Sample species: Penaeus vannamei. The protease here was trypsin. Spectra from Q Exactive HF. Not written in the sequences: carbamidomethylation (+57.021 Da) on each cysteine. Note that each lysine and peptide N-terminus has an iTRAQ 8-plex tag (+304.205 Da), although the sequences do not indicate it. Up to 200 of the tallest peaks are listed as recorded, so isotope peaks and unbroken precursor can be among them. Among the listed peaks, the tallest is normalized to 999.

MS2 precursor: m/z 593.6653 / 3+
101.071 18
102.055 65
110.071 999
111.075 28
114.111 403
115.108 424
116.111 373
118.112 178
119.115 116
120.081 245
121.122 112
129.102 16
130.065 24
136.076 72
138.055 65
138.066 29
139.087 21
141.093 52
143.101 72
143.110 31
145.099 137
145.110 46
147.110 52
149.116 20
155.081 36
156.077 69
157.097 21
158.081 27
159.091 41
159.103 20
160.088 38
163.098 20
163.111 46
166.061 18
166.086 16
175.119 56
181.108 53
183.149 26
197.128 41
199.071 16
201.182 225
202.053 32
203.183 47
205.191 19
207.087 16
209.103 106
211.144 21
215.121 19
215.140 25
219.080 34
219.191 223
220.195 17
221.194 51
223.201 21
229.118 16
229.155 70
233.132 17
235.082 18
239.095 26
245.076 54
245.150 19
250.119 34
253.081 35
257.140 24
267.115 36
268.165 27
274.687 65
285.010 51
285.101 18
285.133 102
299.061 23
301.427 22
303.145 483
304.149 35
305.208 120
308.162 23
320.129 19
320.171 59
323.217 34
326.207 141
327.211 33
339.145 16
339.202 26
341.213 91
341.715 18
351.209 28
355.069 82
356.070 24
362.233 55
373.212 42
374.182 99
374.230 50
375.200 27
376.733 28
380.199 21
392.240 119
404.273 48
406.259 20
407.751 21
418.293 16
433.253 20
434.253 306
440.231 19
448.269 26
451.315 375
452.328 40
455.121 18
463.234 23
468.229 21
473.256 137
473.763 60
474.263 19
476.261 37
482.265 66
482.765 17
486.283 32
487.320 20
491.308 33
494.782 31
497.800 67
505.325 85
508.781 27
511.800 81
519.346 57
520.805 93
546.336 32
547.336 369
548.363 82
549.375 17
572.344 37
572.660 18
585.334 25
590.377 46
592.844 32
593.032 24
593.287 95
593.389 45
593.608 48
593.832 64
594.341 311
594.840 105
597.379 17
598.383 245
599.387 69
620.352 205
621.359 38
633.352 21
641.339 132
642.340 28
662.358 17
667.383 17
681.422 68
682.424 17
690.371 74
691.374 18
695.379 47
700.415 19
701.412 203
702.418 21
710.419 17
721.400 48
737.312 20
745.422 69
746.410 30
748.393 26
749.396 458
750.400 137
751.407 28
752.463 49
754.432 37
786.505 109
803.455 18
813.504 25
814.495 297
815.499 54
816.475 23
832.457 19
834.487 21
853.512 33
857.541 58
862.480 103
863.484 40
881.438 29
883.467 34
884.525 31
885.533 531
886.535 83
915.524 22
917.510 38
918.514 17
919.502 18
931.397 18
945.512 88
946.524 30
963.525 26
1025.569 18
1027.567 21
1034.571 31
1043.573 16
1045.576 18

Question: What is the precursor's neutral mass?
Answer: Neutral mass: 1777.974 Da; formula: (m/z − 1.00728) × 3.

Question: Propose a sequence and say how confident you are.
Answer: SIDEITAM[+15.9949]FK [0.99]

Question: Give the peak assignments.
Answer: 451.315 [y1] | 598.383 [y2] | 745.422 [y3] | 373.212 [y3++] | 917.510 [y5] | 392.240 [b1] | 505.325 [b2] | 620.352 [b3] | 749.396 [b4] | 862.480 [b5] | 963.525 [b6] | 1034.571 [b7] | 681.422 [y3-CH4SO] | 341.213 [y3-CH4SO++] | 487.320 [b2-H2O] | 945.512 [b6-H2O] | 721.400 [a4] | 834.487 [a5] | 102.055 [imm. E] | 114.111 [reporter] | 115.108 [reporter] | 116.111 [reporter] | 118.112 [reporter] | 119.115 [reporter] | 121.122 [reporter] | 341.715 [y3-CH4SO++ iso1] | 599.387 [y2 iso1] | 621.359 [b3 iso1] | 682.424 [y3-CH4SO iso1] | 750.400 [b4 iso1] | 751.407 [b4 iso2] | 863.484 [b5 iso1] | 918.514 [y5 iso1] | 946.524 [b6-H2O iso1]

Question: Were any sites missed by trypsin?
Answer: No missed sites.

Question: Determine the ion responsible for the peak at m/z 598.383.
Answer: At m/z 598.383 the ion is y2, which denotes the last 2 residues (FK), charge 1+.

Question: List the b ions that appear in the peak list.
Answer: b1, b2, b3, b4, b5, b6 and b7.

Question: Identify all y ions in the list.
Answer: y1, y2, y3 and y5.